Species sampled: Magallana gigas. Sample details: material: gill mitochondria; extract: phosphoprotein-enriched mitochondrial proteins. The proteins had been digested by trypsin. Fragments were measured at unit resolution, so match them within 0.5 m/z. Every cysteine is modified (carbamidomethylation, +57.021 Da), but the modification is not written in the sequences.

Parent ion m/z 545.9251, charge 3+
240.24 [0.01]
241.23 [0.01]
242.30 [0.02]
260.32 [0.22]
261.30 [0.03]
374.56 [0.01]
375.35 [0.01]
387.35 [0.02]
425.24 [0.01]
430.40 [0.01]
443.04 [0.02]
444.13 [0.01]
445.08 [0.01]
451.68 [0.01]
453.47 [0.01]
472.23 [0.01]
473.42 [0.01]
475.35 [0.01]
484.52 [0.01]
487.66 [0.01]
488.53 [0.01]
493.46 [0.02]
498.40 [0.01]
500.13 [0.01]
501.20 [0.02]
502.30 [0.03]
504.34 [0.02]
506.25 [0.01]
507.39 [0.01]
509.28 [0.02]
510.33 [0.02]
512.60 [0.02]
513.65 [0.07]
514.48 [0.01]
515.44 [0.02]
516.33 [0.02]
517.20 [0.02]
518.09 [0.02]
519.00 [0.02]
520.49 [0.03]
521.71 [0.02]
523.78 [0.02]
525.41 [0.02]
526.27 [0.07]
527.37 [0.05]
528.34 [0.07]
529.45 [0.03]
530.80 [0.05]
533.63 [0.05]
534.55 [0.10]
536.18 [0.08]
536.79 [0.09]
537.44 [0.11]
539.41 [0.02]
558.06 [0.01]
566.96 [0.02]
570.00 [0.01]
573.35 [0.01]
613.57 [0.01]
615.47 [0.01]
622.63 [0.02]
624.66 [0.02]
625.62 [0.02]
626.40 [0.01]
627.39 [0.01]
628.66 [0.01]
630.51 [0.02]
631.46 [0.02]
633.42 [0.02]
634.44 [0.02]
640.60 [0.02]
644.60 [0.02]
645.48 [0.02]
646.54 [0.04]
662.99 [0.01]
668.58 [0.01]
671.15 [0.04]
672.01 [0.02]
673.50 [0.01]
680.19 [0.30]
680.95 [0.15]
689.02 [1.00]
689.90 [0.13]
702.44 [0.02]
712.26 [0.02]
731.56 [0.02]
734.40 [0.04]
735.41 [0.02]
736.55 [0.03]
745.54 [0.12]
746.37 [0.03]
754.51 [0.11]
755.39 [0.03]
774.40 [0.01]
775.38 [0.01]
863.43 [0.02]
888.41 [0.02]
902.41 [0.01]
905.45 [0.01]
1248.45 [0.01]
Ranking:
1. KEEKEEETEEDIK (prob. 0.99)
Calculated mass: 1634.7523 Da; Neutral mass: 1634.753 Da
Ion assignments: b11^2 689.02, b11-H2O^2 or b11-NH3^2 680.19, y2 260.32, b12^2 or y12-H2O^2 745.54, y12^2 754.51, y6 734.40, b8^2 502.30, y5 633.42, b10^2 631.46, y10^2 625.62, b4 515.44, b9^2 566.96, y6 M+1 735.41